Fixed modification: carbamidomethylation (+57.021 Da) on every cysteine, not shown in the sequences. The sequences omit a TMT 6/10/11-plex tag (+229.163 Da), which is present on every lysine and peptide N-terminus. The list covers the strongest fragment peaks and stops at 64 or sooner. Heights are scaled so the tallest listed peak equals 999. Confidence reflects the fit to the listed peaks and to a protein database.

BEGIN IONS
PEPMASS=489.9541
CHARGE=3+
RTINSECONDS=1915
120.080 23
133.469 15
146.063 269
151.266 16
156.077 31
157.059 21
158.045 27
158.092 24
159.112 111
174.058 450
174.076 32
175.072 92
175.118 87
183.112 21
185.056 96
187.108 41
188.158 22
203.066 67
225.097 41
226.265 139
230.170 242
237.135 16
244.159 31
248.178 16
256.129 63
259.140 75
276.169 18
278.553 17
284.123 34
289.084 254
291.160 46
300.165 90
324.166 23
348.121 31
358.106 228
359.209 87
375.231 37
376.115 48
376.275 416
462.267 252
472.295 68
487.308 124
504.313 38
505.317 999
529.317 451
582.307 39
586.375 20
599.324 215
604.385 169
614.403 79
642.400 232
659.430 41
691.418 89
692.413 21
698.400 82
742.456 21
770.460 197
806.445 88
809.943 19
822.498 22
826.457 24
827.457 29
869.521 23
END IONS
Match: ELGIQVHSVTR (very high, 99%)
Error: -0.2 ppm
Backbone bonds with an ion: 10 of 10
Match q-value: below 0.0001
Measured neutral mass: 1466.840 Da
What each peak is:
- 175.118: y1
- 276.169: y2
- 375.231: y3
- 462.267: y4
- 599.324: y5
- 300.165: y5^2
- 698.400: y6
- 826.457: y7
- 359.209: b1
- 472.295: b2
- 529.317: b3
- 642.400: b4
- 770.460: b5
- 869.521: b6
- 158.092: y1-NH3
- 259.140: y2-NH3
- 291.160: y5-H2O^2
- 614.403: a4
- 324.166: VHS internal
- 230.170: whole tag

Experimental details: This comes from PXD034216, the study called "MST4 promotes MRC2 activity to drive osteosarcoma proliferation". Taxon: Homo sapiens. Recorded for this sample: strain: SaOS-2; material: osteosarcoma cells; tmt mix: MST4 overexpression and empty vector control, three replicates each. Protein cleavage by trypsin. Peptides were fragmented with HCD and the spectra were recorded on Orbitrap Fusion.